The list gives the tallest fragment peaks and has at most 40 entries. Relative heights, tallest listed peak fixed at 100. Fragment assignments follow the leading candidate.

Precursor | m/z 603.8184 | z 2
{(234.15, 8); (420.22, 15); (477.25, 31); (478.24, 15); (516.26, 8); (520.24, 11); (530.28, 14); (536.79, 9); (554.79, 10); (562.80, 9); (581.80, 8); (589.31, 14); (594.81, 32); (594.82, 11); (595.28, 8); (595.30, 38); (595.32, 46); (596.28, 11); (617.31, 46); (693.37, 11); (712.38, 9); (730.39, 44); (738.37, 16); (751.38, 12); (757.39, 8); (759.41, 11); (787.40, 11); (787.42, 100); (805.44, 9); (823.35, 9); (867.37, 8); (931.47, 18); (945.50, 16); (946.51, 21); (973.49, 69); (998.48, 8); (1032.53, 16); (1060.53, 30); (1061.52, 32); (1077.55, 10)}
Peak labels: 234.15 y2; 420.22 y3; 477.25 y4; 478.24 b8-H2O++; 516.26 b4; 594.81 precursor-H2O++; 595.30 precursor-NH3++; 617.31 b5; 712.38 b6-H2O; 730.39 b6; 787.42 b7; 945.50 a8; 973.49 b8; 1032.53 y9-H2O; 1060.53 b9
Proposed peptide: RMVETLGWSK (confidence 99%)
Modified residues: none
Error: -0.4 ppm
Share of listed intensity explained: 59%
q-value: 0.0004
Protein: Formate dehydrogenase subunit beta (NEF87_000179, A0ABY6HMU2)
Protein positions: 211-220
Protein's organism: Candidatus Lokiarchaeum
Order taken from the database: R1-E4

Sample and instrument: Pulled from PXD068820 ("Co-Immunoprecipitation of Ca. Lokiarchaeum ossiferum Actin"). The sample is from Candidatus Lokiarchaeum ossiferum. Recorded for this sample: material: formaldehyde-crosslinked cell lysate; treatment: IgG beads (control); extract: immunoprecipitation, on-bead digest. Digest: trypsin. The data come from timsTOF HT.